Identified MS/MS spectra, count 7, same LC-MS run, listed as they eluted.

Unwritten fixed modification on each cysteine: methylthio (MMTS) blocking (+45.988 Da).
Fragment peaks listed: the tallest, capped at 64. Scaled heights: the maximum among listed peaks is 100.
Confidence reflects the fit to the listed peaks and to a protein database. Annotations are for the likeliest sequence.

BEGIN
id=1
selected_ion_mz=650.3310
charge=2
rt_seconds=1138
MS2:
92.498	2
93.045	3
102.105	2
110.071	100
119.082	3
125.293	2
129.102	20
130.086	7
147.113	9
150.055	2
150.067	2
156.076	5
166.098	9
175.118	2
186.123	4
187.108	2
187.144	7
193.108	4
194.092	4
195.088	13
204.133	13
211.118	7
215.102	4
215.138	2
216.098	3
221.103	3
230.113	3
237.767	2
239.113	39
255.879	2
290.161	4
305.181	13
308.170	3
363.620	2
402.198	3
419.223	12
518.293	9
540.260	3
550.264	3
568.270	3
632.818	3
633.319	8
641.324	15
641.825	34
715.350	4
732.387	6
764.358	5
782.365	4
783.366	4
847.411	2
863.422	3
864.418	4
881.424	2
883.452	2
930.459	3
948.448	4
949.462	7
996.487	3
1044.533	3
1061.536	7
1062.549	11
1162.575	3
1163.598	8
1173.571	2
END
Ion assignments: 110.071 imm. H; 129.102 y1-H2O; 130.086 y1-NH3; 147.113 y1; 186.123 y2-H2O; 187.108 y2-NH3; 187.144 internal TL-CO; 204.133 y2; 211.118 a2; 215.102 internal DV; 215.138 internal TL; 216.098 internal NT; 221.103 b2-H2O; 239.113 b2; 305.181 y3; 402.198 y4-NH3; 419.223 y4; 518.293 y5; 540.260 b10-NH3(2+); 550.264 b5-H2O; 568.270 b5; 633.319 y6; 641.324 precursor-H2O(2+); 715.350 y7-NH3; 732.387 y7; 764.358 b7-H2O; 782.365 b7; 847.411 y8; 863.422 b8-H2O; 881.424 b8; 930.459 y9-H2O; 948.448 y9; 1061.536 y10; 1162.575 y11
What it could be:
#1 HTLTDVDVNTGK (confidence 0.99)
Elemental formula: C54H90N16O21 | Precursor error: +0.6 ppm | Backbone bonds with an ion: 11 of 11 | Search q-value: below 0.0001 | Source protein: Succinate dehydrogenase [ubiquinone] flavoprotein subunit, mitochondrial (LOC103524445, A0A3Q0IHL7) | Protein positions: 622-633 | Residues the ladder does not order: none

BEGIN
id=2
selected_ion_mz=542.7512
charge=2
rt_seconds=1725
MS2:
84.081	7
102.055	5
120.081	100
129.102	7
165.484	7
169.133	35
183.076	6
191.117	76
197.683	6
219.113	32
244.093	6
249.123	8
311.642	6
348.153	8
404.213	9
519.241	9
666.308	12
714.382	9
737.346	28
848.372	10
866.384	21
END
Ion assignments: 84.081 imm. K-NH3; 102.055 imm. E; 120.081 imm. F; 129.102 y1-H2O; 191.117 a2; 219.113 b2; 244.093 internal DQ; 348.153 b3; 404.213 y3; 519.241 y4; 666.308 y5; 737.346 y6; 848.372 y7-H2O; 866.384 y7
What it could be:
#1 AFEAFDQEK (confidence 0.99)
Elemental formula: C49H69N11O17 | Precursor error: +0.5 ppm | Backbone bonds with an ion: 5 of 8 | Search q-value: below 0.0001 | Residues the ladder does not order: A1-F2, Q7-K9

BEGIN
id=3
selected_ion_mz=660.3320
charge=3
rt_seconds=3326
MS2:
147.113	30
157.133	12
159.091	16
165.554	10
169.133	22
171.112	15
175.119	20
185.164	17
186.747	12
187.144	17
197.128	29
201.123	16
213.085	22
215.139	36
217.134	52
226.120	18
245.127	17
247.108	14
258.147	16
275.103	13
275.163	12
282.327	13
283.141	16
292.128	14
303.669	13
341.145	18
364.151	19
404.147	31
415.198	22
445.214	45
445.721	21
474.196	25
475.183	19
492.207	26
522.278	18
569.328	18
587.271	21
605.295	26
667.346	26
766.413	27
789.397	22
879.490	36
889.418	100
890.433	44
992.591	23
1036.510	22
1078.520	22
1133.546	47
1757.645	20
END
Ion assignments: 147.113 y1; 201.123 y2-NH3; 275.103 b2-NH3; 292.128 b2; 341.145 internal PQD; 364.151 internal YEA; 404.147 b3-NH3; 445.214 y8(2+); 474.196 b4-H2O; 475.183 b4-NH3; 492.207 b4; 587.271 b5-H2O; 605.295 b5; 889.418 y8; 1036.510 y9; 1133.546 y10
What it could be:
#1 QYEALQIPFPQDTETAK (confidence 0.90)
Elemental formula: C89H135N21O30 | Precursor error: +2.9 ppm | Backbone bonds with an ion: 7 of 16 | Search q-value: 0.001 | Source protein: ATP synthase subunit d, mitochondrial (LOC103510015, Q0PXU6) | Protein positions: 73-89 | Residues the ladder does not order: Q1-Y2, E3-A4, Q6-I7, P10-A16

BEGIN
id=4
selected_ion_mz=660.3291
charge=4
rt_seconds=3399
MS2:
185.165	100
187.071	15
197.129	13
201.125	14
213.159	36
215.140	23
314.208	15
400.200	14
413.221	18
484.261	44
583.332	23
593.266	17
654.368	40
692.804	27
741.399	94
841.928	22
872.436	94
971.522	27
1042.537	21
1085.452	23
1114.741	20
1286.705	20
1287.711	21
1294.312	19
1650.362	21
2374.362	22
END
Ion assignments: 185.165 a2; 187.071 internal EG; 197.129 internal IT-H2O; 201.125 internal TV; 213.159 b2; 215.140 internal IT; 314.208 b3; 413.221 y3; 484.261 y4; 583.332 y5; 654.368 y6; 741.399 y7; 872.436 y8; 971.522 y9; 1042.537 y10
What it could be:
#1 VITVEDHYPEGGLGEAVMSAVATHR (confidence 0.90)
Elemental formula: C114H180N32O38S | Precursor error: +0.6 ppm | Backbone bonds with an ion: 10 of 24 | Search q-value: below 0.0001 | Source protein: transketolase (LOC103521815, A0A1S3DPS9) | Protein positions: 155-179 | Residues the ladder does not order: V1-I2, V4-E15, T23-R25

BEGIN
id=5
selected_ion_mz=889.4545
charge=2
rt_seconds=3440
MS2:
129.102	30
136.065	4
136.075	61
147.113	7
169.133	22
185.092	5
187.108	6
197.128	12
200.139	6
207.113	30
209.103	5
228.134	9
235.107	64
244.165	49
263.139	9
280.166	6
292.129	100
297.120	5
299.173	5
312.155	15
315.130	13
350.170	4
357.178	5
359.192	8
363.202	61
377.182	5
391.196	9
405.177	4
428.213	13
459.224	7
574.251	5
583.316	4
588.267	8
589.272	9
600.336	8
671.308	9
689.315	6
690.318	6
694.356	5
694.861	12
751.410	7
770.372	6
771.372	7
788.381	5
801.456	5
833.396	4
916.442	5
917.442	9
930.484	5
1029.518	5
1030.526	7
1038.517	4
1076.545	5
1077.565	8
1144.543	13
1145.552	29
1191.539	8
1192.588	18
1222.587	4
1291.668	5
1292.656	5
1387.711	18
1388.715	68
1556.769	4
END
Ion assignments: 129.102 y1-H2O; 136.075 imm. Y; 147.113 y1; 169.133 internal VP-CO; 197.128 internal VP; 200.139 internal VQ-CO; 207.113 a2; 228.134 internal VQ; 235.107 b2; 244.165 y2; 292.129 b3; 312.155 internal PVD; 357.178 internal QID; 359.192 y3; 363.202 a4; 391.196 b4; 459.224 internal PVDF; 588.267 internal PVDFE; 600.336 y5; 689.315 internal PVDFET; 694.356 y12(2+); 1387.711 y12
What it could be:
#1 YAGVPVDFETVQIDPK (confidence 0.99)
Elemental formula: C82H124N18O26 | Precursor error: +0.6 ppm | Backbone bonds with an ion: 7 of 15 | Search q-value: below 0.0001 | Source protein: Isocitrate dehydrogenase [NAD] subunit gamma, mitochondrial-like isoform X1 (LOC103516741, A0A1S4EKI7) | Protein positions: 68-83 | Residues the ladder does not order: Y1-A2, P5-V11, Q12-I13

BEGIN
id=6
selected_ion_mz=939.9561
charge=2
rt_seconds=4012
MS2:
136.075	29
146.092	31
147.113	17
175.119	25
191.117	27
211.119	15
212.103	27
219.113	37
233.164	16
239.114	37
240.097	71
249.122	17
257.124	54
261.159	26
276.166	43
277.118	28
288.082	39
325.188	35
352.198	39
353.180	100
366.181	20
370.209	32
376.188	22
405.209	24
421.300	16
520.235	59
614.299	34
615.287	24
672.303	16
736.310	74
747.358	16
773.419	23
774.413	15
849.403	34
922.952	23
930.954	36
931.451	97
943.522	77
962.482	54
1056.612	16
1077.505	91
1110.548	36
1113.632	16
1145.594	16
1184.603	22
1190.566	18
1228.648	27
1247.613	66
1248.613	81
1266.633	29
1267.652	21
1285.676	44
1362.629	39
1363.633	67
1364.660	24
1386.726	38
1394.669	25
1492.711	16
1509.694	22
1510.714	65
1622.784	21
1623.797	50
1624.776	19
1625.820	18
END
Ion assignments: 175.119 y1; 233.164 internal LF-CO; 239.114 b2-H2O; 240.097 b2-NH3; 257.124 b2; 261.159 internal LF; 276.166 y2; 352.198 b3-H2O; 353.180 b3-NH3; 370.209 b3; 376.188 internal LFD; 405.209 y3; 520.235 y4; 614.299 b5-H2O; 672.303 b6-NH3; 736.310 y6; 849.403 y7; 930.954 precursor-H2O(2+); 931.451 precursor-NH3(2+); 962.482 y8; 1077.505 y9; 1247.613 y11; 1248.613 y11 M+1; 1362.629 y12; 1509.694 y13; 1622.784 y14
What it could be:
#1 QQLFDGIDLITDDETR (confidence 0.99)
Elemental formula: C80H127N21O31 | Precursor error: -1.6 ppm | Backbone bonds with an ion: 12 of 15 | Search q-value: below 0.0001 | Source protein: Fatty acid synthase (LOC113465291, A0A3Q0J0F2) | Protein positions: 56-71 | Residues the ladder does not order: G6-I7, T11-D12
Probable co-eluting peptide: DGDVVQGVYSLVEADGTR, 2+, precursor 940.46. Ions: 288.082 b3; 747.358 y7; 1110.548 y10; 1266.633 y12

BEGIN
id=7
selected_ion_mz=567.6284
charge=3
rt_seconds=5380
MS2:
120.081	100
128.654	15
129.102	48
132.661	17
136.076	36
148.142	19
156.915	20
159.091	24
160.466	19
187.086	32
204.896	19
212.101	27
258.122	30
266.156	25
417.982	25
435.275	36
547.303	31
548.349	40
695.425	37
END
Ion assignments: 120.081 imm. F; 159.091 imm. W; 212.101 internal PN; 258.122 b2; 435.275 y3; 548.349 y4; 695.425 y5
What it could be:
#1 AWFPNENFFIIFR (confidence 0.90)
Elemental formula: C86H113N19O18 | Precursor error: +7.2 ppm | Backbone bonds with an ion: 4 of 12 | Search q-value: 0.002 | Source protein: Uncharacterized protein LOC113472388 (LOC113472388, A0A3Q0JHN8) | Protein positions: 211-223 | Residues the ladder does not order: A1-W2, F3-F8, I11-R13

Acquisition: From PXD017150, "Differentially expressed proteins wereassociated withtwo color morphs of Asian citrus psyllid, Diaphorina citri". Source organism: Diaphorina citri. Enzyme: trypsin. The instrument used was Q Exactive.